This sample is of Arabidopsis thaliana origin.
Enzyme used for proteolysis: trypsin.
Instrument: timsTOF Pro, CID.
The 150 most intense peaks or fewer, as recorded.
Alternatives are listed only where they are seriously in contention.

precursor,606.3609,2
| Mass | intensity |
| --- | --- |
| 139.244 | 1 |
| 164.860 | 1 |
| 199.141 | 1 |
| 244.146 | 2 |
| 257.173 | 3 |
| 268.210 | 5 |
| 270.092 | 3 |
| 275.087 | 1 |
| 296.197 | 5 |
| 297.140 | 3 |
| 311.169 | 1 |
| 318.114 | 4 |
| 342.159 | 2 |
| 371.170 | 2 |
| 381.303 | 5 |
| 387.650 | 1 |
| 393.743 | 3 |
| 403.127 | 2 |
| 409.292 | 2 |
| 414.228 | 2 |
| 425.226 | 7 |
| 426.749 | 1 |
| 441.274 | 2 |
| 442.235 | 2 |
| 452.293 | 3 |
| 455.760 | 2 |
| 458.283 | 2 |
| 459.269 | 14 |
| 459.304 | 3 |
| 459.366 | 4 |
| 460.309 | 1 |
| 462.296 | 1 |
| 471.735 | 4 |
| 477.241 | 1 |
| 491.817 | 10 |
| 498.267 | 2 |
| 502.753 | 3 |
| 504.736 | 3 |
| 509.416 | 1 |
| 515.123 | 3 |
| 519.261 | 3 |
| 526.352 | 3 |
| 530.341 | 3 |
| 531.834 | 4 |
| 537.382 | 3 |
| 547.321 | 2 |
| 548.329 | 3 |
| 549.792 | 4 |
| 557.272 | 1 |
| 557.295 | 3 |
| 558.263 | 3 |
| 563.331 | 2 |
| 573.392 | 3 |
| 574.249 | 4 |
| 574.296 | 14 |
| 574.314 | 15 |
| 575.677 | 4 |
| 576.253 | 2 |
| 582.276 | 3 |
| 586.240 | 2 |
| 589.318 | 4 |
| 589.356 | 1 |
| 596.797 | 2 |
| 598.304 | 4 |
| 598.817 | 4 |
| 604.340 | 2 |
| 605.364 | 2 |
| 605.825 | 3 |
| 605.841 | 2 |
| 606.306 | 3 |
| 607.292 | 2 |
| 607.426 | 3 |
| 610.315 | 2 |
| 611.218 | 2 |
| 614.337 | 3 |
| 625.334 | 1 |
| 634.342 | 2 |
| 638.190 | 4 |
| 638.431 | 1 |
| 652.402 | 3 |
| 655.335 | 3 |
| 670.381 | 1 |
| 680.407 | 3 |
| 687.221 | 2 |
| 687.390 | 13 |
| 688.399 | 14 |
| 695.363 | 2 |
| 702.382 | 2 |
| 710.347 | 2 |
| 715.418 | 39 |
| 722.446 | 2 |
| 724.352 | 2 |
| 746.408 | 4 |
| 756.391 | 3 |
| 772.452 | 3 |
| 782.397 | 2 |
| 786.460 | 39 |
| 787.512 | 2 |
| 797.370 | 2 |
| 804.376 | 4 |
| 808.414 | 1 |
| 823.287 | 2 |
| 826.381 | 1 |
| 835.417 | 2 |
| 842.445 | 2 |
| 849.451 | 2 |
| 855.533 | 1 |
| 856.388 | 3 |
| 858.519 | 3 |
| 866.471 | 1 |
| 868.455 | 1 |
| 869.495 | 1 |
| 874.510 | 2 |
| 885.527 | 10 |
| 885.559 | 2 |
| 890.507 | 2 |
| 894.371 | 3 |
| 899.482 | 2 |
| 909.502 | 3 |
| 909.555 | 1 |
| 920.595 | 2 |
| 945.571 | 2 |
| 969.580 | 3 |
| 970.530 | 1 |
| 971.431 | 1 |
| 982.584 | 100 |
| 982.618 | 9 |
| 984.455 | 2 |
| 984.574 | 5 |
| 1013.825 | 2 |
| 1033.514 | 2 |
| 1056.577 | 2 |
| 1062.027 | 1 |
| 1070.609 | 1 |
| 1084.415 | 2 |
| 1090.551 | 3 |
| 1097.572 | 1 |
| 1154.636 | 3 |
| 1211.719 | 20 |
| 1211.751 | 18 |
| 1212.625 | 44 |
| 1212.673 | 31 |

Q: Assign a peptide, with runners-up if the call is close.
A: {"TKPVVLDGVQR": 0.99}

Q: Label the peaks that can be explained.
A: 459.269 (y4+); 574.296 (y5+); 687.390 (y6+); 786.460 (y7+); 885.527 (y8+); 982.584 (y9+); 638.431 (b6+); 909.555 (b9+); 557.272 (y5-NH3+)

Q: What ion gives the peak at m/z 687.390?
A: That's y6+ at m/z 687.390, in other words the last 6 residues (LDGVQR), charge 1+.

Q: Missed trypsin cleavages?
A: It has none.

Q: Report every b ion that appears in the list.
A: b6 and b9.